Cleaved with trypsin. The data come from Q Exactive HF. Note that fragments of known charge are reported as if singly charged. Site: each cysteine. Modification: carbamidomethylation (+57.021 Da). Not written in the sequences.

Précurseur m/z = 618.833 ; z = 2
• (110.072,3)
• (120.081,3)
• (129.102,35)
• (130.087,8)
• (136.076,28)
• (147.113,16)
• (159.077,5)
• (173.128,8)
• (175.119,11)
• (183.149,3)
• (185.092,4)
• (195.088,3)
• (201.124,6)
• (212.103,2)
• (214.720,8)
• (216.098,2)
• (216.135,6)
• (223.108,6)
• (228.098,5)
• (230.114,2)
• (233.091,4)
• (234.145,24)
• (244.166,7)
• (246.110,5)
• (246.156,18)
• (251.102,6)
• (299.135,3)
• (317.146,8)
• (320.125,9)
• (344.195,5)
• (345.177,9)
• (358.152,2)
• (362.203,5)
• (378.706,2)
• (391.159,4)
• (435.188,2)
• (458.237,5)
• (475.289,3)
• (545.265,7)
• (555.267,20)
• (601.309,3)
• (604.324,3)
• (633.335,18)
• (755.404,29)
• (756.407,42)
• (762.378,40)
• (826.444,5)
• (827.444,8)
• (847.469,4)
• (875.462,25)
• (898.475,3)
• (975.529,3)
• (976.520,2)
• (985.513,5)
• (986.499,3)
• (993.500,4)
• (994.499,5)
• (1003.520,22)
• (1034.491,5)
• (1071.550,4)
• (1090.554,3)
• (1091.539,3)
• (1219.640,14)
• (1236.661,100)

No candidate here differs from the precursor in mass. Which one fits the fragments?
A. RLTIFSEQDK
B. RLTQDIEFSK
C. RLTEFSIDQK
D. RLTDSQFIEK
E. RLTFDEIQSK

Candidate E, RLTFDEIQSK.

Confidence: confident
Marked peaks: 120.081 = imm. F; 129.102 = y1-H2O; 130.087 = y1-NH3; 147.113 = y1; 216.135 = y2-H2O; 234.145 = y2; 344.195 = y3-H2O; 345.177 = y3-NH3; 362.203 = y3; 475.289 = y4; 604.324 = y5; 633.335 = b5; 762.378 = b6; 847.469 = a7; 875.462 = b7; 975.529 = a8; 985.513 = b8-H2O; 986.499 = b8-NH3; 1003.520 = b8; 1090.554 = b9; 1236.661 = parent